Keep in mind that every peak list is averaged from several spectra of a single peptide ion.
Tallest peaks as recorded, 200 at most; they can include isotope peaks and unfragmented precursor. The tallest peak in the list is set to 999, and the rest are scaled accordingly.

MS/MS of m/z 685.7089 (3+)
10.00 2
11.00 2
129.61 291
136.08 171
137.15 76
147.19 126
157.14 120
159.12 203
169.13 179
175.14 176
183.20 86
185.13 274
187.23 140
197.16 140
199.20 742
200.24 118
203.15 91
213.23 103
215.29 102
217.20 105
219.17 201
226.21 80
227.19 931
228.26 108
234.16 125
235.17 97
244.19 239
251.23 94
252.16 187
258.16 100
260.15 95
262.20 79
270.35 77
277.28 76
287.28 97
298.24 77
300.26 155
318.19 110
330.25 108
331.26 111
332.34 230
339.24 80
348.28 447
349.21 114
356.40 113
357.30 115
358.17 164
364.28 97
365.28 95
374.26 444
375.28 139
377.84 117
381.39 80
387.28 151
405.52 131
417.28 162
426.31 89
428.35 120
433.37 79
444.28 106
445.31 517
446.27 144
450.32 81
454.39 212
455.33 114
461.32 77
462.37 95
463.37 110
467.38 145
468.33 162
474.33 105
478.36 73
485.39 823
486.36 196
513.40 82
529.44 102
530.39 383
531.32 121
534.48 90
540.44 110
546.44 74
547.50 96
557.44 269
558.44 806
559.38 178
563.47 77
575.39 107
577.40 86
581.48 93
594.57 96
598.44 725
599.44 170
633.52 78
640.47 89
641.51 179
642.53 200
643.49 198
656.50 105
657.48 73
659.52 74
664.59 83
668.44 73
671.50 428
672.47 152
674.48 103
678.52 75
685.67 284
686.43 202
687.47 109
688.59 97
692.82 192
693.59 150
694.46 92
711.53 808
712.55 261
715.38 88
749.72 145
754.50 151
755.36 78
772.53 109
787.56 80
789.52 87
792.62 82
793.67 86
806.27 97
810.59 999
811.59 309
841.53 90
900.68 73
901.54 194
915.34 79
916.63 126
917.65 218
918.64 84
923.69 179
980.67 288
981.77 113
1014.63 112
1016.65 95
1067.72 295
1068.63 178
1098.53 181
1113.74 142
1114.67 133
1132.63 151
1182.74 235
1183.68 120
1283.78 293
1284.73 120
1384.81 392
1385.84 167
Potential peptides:
1. PEFALITTDSGIVLLHNSK [secure, 99%]
Elemental formula: C93H151N23O29
Calculated monoisotopic mass: 2054.1048 Da
Matched intensity: 53%
Matched peaks:
mz,ion
147.19,y1
199.20,a2
217.20,y2-NH3
227.19,b2
234.16,y2
330.25,y3-H2O
331.26,y3-NH3
348.28,y3
374.26,b3
375.28,b3 iso1
417.28,a4
445.31,b4
446.27,b4 iso1
468.33,y4-NH3
485.39,y4
486.36,y4 iso1
530.39,a5
534.48,y10++
558.44,b5
559.38,b5 iso1
598.44,y5
599.44,y5 iso1
633.52,y12-H2O++
642.53,y12++
671.50,b6
672.47,b6 iso1
711.53,y6
712.55,y6 iso1
749.72,y14++
754.50,b7-H2O
755.36,b7-H2O iso1
772.53,b7
806.27,y15++
810.59,y7
811.59,y7 iso1
841.53,y16++
915.34,y17++
923.69,y8
980.67,y9
981.77,y9 iso1
1067.72,y10
1068.63,y10 iso1
1132.63,b11
1182.74,y11
1183.68,y11 iso1
1283.78,y12
1284.73,y12 iso1
1384.81,y13
1385.84,y13 iso1

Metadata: The sample material stems from Zea mays. Fragmentation = HCD. Fragment m/z values are accurate only to about 0.5.